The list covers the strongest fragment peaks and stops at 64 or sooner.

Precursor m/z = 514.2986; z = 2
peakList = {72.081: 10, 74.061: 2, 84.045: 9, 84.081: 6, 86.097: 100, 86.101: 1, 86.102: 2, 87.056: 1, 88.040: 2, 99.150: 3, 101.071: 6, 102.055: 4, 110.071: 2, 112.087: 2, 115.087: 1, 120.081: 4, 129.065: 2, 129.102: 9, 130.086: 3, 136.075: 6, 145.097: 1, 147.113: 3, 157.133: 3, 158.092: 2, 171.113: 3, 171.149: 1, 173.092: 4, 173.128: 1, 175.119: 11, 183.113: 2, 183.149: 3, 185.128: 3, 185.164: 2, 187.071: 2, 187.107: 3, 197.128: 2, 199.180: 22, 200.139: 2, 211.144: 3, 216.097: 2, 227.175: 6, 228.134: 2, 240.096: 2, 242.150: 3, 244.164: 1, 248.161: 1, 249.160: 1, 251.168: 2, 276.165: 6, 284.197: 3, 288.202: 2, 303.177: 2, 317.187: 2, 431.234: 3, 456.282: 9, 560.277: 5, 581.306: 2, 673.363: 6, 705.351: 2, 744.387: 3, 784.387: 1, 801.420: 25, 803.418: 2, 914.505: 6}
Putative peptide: ILGALEQQR (0.99)
PTMs: none
Calculated mass: 1026.5822 Da
Bonds covered: 8 of 8
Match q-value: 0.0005
Observed mass: 1026.583 Da
Order taken from the database: none
Identified fragments: E-H2O immonium = 84.05; L/I immonium = 86.10; Q immonium = 101.07; E immonium = 102.06; R-NH3 immonium = 112.09; int. GA = 129.07; int. AL-CO = 157.13; y1-NH3+ = 158.09; int. LG = 171.11; y1+ = 175.12; int. AL = 185.13; a2+ = 199.18; b2+ = 227.18; int. LGA = 242.15; b3+ = 284.20; y2+ = 303.18; y3+ = 431.23; y4+ = 560.28; y5+ = 673.36; y7-NH3+ = 784.39; y7+ = 801.42; y8+ = 914.51

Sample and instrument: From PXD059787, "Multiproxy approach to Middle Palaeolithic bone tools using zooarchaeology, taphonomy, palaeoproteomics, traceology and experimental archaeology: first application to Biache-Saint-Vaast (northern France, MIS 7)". The enzyme used for digestion was trypsin. Peptides were fragmented with HCD.